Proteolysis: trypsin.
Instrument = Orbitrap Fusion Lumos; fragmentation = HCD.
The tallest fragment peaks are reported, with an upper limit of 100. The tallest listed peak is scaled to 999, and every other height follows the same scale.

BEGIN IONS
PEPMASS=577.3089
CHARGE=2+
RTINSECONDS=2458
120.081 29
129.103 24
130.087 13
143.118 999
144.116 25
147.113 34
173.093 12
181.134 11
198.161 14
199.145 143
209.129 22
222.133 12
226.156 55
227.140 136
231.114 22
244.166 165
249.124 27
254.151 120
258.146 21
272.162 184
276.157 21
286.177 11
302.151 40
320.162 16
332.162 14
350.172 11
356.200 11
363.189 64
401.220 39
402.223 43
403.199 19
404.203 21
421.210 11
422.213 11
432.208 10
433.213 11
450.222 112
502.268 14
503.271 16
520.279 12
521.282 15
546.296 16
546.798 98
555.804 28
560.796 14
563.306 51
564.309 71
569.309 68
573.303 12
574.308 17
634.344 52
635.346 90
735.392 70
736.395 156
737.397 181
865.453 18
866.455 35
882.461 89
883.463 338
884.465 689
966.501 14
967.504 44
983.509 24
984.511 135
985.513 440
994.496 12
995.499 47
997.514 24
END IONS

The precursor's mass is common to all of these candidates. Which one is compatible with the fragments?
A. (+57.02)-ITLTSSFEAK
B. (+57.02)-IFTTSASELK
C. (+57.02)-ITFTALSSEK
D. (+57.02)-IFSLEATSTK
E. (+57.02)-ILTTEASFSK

C. Tally of matched b and y ions: 4 for A, 5 for B, 11 for C, 2 for D and 2 for E.

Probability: 0.90
Ion assignments: 147.113 -> y1, 276.157 -> y2, 363.189 -> y3, 450.222 -> y4, 563.306 -> y5, 634.344 -> y6, 735.392 -> y7, 882.461 -> y8, 983.509 -> y9, 272.162 -> b2, 520.279 -> b4, 129.103 -> y1-H2O, 130.087 -> y1-NH3, 258.146 -> y2-H2O, 432.208 -> y4-H2O, 254.151 -> b2-H2O, 401.220 -> b3-H2O, 502.268 -> b4-H2O, 573.303 -> b5-H2O, 143.118 -> a1, 244.166 -> a2, 286.177 -> int. TAL, 302.151 -> int. FTA-H2O, 320.162 -> int. FTA, 332.162 -> int. TFT-H2O, 350.172 -> int. TFT, 421.210 -> int. TFTA, 120.081 -> imm(F)